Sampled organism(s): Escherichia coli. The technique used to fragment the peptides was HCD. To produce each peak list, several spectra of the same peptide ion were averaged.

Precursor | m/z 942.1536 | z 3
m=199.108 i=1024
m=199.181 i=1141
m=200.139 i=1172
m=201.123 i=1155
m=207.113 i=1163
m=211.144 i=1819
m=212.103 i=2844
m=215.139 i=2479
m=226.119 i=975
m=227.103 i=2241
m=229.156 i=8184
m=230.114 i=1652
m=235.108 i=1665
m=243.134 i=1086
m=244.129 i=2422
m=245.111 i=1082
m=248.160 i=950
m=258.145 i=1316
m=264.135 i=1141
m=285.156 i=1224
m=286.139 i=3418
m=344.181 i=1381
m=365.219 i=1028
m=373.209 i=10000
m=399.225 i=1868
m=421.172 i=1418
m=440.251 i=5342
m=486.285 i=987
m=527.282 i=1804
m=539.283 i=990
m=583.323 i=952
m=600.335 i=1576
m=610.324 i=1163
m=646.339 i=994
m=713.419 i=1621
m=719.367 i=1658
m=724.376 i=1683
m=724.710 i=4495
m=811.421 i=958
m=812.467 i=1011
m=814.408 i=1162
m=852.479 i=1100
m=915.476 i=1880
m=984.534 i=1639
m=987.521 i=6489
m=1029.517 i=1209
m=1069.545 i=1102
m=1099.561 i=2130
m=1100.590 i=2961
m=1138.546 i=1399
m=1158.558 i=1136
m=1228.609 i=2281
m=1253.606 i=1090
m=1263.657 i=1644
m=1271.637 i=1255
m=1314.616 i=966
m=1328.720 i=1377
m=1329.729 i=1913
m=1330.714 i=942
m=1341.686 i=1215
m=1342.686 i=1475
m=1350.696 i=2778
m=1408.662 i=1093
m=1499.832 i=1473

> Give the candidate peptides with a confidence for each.
GEVILNESNIDSVLLEDGDVINIPEK [almost certain, 99%]

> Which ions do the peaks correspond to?
258.145 is a3+, 286.139 is b3+, 373.209 is y3+, 399.225 is b4+, 486.285 is y4+, 583.323 is y5-NH3+, 600.335 is y5+, 713.419 is y6+, 719.367 is y13-NH3++, 812.467 is y7+, 984.534 is y9+, 1069.545 is b10+, 1099.561 is y10+, 1228.609 is y11+, 1253.606 is b12-H2O+, 1271.637 is b12+, 1341.686 is y12+, 1342.686 is y12+ 13C